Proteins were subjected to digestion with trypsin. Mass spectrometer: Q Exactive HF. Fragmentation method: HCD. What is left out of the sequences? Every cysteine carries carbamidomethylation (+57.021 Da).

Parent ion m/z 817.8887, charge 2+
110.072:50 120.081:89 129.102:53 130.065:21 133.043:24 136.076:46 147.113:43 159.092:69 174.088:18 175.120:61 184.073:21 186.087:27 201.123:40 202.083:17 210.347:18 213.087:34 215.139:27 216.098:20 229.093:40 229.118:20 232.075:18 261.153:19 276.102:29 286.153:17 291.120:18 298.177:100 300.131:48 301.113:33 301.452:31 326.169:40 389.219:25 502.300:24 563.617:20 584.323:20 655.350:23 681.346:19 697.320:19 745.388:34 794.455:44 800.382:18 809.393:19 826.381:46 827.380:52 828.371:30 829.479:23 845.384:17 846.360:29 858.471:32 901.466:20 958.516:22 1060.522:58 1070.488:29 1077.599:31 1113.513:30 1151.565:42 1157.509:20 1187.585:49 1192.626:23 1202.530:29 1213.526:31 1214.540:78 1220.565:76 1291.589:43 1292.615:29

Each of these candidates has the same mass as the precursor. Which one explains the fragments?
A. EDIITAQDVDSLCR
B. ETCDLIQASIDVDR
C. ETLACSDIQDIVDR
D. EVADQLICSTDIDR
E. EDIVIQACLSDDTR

C.

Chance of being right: 99%
Fragment assignments:
133.043,immonium C(cam)
175.120,y(1)
213.087,b(2)-H2O
326.169,b(3)-H2O
389.219,y(3)
502.300,y(4)
745.388,y(6)
858.471,y(7)
1060.522,y(9)
1220.565,y(10)
1291.589,y(11)